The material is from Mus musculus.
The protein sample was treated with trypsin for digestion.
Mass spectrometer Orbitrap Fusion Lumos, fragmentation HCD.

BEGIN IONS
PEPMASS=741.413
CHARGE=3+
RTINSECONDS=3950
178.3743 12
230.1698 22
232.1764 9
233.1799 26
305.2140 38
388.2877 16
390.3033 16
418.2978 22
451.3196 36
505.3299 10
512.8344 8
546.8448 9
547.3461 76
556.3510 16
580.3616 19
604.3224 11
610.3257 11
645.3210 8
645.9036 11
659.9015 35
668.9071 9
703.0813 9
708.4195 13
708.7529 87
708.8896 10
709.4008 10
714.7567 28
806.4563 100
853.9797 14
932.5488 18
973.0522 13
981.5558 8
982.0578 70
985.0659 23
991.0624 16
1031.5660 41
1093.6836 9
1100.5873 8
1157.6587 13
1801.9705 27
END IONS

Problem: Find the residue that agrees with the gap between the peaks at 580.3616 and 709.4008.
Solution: Measured gap 129.0392 versus residue mass 129.0426: a match to glutamate (E).

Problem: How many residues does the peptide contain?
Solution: Residues: 11.

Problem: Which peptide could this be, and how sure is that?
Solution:
#1 (tmtpro)-ISSK(tmtpro)S(ph)PQPEEK(tmtpro) - very high, 99%

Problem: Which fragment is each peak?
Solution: 806.4563: y4, 708.7529: prec-H3PO4+++, 547.3461: b5-H3PO4++, 1031.5660: y6, 305.2140: cleaved tag, 451.3196: y1, 659.9015: b7-H3PO4++, 418.2978: b1, 580.3616: y2, 390.3033: a1, 853.9797: y10-H3PO4++, 709.4008: y3, 505.3299: b2, 708.8896: b7++, 1093.6836: b5-H3PO4, 512.8344: b4++, 1100.5873: y7-H3PO4